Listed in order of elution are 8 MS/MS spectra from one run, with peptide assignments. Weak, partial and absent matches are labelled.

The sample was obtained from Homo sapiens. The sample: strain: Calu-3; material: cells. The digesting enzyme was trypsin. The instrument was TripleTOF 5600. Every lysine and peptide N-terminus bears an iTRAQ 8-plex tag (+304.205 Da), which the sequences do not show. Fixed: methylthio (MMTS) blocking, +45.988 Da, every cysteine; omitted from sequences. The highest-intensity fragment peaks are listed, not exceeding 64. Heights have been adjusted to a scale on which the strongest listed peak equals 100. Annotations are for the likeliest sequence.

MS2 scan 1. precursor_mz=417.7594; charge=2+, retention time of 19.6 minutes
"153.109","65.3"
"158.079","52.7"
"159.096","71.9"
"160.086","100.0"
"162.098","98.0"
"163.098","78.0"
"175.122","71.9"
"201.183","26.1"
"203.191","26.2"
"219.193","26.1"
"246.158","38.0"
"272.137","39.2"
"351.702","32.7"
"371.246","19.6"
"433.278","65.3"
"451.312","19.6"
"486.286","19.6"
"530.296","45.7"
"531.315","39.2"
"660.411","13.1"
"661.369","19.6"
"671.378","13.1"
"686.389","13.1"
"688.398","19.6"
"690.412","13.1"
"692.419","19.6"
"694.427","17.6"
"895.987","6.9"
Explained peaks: no ion series assigned
First choice: no peptide assigned

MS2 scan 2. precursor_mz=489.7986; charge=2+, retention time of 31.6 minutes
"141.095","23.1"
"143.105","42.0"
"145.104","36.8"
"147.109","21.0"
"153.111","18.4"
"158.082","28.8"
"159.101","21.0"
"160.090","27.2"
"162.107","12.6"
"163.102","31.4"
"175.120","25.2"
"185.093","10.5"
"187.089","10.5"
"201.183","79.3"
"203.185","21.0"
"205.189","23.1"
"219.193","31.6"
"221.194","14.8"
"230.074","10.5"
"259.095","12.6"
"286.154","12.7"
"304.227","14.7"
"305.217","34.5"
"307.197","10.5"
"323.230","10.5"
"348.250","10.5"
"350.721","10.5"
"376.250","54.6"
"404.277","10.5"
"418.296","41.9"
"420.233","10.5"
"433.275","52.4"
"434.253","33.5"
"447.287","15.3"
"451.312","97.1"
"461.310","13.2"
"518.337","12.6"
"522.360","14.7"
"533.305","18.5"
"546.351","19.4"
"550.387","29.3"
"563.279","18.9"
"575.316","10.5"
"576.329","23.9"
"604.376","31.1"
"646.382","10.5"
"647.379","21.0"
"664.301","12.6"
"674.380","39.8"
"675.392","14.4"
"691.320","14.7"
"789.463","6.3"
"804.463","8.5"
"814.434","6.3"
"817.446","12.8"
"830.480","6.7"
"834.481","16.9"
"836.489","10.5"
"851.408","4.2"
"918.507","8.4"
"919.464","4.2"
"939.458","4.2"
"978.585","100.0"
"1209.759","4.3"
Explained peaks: no ion series assigned
First choice: not identified

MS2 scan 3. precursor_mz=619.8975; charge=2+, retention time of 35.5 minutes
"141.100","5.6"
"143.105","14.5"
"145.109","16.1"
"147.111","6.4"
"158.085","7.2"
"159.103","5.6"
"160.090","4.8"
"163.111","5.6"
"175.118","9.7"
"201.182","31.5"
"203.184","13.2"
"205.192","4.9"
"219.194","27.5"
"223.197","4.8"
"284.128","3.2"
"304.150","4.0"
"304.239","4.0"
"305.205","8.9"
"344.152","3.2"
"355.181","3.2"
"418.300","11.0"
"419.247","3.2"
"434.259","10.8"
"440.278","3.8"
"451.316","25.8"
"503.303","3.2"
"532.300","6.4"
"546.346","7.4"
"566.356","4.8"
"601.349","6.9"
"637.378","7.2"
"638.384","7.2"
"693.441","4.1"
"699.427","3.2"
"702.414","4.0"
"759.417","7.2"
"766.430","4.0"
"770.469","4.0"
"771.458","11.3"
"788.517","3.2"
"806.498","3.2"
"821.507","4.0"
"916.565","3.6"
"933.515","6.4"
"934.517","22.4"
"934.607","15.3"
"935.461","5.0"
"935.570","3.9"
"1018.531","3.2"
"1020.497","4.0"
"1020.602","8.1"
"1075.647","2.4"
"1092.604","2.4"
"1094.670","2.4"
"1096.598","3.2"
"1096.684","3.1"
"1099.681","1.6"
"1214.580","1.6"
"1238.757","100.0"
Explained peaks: no ion series assigned
First choice: none found

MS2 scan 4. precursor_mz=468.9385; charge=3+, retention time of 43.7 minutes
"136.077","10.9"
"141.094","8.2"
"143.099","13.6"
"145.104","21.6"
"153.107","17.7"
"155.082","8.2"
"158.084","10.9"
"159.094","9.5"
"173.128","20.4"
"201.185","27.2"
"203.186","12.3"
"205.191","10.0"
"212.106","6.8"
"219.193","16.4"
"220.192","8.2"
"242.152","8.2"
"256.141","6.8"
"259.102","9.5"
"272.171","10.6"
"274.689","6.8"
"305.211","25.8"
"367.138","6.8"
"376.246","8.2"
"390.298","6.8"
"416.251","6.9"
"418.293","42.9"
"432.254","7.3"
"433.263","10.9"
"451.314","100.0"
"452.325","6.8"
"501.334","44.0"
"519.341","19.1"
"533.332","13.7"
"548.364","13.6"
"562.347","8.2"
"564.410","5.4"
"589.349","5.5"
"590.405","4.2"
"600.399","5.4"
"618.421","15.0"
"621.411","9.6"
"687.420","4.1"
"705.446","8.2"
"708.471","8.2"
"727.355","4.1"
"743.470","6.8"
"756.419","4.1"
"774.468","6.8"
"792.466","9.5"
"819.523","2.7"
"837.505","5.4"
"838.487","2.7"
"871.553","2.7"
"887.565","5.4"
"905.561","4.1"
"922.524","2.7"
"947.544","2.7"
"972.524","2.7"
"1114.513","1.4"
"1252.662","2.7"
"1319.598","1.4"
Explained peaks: no ion series assigned
First choice: none found

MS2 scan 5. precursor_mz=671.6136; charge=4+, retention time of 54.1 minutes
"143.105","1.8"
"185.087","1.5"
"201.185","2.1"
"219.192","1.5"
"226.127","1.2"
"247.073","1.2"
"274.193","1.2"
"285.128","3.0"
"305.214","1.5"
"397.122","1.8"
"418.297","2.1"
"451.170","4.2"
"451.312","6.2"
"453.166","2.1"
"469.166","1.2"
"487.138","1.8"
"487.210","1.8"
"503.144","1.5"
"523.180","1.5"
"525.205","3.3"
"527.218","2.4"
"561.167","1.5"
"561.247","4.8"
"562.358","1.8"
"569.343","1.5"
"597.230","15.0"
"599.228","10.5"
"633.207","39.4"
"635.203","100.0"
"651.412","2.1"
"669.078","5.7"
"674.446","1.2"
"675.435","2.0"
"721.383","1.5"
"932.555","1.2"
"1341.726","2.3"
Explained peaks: no ion series assigned
First choice: no reliable match

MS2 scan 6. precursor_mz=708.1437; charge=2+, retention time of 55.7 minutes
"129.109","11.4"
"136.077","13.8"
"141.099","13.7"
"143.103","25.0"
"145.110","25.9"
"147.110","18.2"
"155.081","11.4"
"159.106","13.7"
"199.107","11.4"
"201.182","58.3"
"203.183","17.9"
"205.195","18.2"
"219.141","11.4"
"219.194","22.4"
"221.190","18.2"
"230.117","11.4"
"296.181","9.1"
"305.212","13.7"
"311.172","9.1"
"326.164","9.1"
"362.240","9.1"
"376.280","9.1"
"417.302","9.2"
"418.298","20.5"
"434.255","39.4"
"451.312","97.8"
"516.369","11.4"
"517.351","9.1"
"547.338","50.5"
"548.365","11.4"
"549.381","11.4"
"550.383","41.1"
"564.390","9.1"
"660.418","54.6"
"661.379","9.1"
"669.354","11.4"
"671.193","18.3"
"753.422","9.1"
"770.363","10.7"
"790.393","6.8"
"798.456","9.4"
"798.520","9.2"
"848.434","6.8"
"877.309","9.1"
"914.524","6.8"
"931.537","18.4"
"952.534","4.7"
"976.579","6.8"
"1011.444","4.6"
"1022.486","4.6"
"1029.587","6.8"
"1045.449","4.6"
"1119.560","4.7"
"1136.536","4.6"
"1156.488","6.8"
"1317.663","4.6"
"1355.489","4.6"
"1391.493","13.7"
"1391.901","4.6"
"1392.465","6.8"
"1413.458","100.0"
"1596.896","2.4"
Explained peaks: no ion series assigned
First choice: no peptide assigned

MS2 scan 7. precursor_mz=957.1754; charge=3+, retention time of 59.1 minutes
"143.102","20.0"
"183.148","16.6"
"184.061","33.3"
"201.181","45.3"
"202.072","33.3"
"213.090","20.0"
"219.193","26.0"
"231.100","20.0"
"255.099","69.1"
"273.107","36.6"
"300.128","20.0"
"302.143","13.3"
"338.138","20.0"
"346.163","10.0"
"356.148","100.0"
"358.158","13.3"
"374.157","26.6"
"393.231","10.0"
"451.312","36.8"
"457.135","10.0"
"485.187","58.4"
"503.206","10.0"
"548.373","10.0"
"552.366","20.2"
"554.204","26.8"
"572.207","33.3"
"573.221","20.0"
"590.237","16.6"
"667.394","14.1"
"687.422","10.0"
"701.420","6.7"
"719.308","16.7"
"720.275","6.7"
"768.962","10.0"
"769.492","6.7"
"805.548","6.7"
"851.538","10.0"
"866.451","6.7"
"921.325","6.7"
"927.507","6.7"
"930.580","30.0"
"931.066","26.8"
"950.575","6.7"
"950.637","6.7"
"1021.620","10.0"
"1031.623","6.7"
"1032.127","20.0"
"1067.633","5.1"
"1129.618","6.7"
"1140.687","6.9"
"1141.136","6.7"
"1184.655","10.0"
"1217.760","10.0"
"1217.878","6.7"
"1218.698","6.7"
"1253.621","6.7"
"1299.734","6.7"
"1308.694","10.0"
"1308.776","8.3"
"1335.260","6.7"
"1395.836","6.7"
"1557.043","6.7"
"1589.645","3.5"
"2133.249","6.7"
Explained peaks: no ion series assigned
First choice: no peptide assigned

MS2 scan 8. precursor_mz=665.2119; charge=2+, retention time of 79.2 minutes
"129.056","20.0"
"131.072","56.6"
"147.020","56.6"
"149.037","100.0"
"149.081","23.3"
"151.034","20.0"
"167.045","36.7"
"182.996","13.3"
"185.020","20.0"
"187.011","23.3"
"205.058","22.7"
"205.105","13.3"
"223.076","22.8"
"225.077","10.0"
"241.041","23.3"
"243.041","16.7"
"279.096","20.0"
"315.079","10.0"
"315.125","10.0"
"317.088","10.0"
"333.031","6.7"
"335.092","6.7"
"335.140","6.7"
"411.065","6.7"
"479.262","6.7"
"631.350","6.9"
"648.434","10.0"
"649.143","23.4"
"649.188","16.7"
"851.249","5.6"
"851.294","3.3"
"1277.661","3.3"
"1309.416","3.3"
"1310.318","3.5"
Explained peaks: no ion series assigned
First choice: none found